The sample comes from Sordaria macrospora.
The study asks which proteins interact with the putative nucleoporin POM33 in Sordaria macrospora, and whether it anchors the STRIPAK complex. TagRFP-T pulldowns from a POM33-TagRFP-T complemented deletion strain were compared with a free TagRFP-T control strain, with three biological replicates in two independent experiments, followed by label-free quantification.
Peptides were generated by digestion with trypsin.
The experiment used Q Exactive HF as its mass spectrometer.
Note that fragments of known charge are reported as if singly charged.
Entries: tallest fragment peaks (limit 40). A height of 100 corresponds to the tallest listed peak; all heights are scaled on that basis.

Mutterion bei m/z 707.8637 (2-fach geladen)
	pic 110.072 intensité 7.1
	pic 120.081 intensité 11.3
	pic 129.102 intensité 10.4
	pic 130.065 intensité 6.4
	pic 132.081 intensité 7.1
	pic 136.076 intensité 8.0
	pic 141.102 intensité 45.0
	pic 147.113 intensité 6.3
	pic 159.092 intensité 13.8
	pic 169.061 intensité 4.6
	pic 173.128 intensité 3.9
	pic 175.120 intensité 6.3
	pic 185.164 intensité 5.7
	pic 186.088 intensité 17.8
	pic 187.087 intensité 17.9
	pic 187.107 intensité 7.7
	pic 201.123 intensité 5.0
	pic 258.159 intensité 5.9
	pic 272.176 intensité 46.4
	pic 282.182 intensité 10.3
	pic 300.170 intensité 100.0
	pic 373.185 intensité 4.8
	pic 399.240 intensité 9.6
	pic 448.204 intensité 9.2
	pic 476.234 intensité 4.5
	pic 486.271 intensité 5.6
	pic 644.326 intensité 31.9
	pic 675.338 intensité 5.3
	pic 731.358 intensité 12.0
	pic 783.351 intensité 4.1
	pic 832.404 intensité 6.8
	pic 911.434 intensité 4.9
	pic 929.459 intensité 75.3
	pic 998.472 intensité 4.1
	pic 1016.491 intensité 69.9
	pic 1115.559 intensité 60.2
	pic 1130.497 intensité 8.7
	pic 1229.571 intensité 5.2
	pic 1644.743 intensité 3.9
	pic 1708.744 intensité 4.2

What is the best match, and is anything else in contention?
LWVSPTSPAAEEK (confidence 99%)

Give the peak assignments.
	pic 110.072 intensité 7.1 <?>
	pic 120.081 intensité 11.3 <?>
	pic 129.102 intensité 10.4 <y1-18>
	pic 130.065 intensité 6.4 <?>
	pic 132.081 intensité 7.1 <?>
	pic 136.076 intensité 8.0 <?>
	pic 141.102 intensité 45.0 <?>
	pic 147.113 intensité 6.3 <y1>
	pic 159.092 intensité 13.8 <Imm-W>
	pic 169.061 intensité 4.6 <?>
	pic 173.128 intensité 3.9 <?>
	pic 175.120 intensité 6.3 <?>
	pic 185.164 intensité 5.7 <?>
	pic 186.088 intensité 17.8 <?>
	pic 187.087 intensité 17.9 <?>
	pic 187.107 intensité 7.7 <internal VS>
	pic 201.123 intensité 5.0 <?>
	pic 258.159 intensité 5.9 <?>
	pic 272.176 intensité 46.4 <a2>
	pic 282.182 intensité 10.3 <?>
	pic 300.170 intensité 100.0 <b2>
	pic 373.185 intensité 4.8 <internal WVS>
	pic 399.240 intensité 9.6 <b3>
	pic 448.204 intensité 9.2 <?>
	pic 476.234 intensité 4.5 <y4>
	pic 486.271 intensité 5.6 <b4>
	pic 644.326 intensité 31.9 <y6>
	pic 675.338 intensité 5.3 <?>
	pic 731.358 intensité 12.0 <y7>
	pic 783.351 intensité 4.1 <?>
	pic 832.404 intensité 6.8 <y8>
	pic 911.434 intensité 4.9 <?>
	pic 929.459 intensité 75.3 <y9>
	pic 998.472 intensité 4.1 <y10-18>
	pic 1016.491 intensité 69.9 <y10>
	pic 1115.559 intensité 60.2 <y11>
	pic 1130.497 intensité 8.7 <?>
	pic 1229.571 intensité 5.2 <?>
	pic 1644.743 intensité 3.9 <?>
	pic 1708.744 intensité 4.2 <?>

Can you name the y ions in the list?
y1, y4, y6, y7, y8, y9, y10 and y11.

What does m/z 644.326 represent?
Assignment for m/z 644.326: y6, i.e. the last 6 residues (PAAEEK), charge 1+.